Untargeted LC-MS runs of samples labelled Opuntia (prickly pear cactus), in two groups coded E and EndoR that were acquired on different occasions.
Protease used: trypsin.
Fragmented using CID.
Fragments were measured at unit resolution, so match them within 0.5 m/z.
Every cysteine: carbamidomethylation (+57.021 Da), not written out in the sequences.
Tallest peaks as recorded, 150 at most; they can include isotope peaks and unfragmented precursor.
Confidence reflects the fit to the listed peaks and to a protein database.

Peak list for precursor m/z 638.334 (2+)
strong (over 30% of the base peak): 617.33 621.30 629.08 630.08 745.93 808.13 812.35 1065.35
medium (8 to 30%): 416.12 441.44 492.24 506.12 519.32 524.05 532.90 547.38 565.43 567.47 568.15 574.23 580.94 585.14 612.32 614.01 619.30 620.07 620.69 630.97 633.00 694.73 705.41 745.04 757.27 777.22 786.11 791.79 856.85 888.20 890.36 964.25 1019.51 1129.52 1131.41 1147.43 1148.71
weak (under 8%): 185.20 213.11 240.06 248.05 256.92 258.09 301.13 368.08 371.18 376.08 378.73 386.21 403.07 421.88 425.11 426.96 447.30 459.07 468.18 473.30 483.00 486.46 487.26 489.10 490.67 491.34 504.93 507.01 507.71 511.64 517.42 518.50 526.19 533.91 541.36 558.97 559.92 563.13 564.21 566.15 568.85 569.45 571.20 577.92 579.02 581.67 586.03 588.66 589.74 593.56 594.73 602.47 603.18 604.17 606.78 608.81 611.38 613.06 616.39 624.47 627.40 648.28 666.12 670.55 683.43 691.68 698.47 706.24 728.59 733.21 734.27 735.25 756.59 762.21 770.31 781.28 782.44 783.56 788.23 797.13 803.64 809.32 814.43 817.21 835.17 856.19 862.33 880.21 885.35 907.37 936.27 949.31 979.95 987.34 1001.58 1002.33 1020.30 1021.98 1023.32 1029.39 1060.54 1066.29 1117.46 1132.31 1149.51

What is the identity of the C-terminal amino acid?
It is lysine (K).

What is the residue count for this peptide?
10 residues in total.

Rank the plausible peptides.
KQEIEEMLQK
Confidence: near certain, 99%
Other contenders: none found

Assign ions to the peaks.
  240.06 b2-17
  386.21 b3
  519.32 y4
  565.43 b9^2 or y9-18^2
  574.23 y9^2
  629.08 precursor-18^2
  648.28 y5
  757.27 b6
  777.22 y6
  890.36 y7
  1019.51 y8
  1129.52 b9
  1147.43 y9

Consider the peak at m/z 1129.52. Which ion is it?
m/z 1129.52 is due to b9, that is, the first 9 residues (KQEIEEMLQ), charge 1+.

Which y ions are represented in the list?
y4, y5, y6, y7, y8 and y9.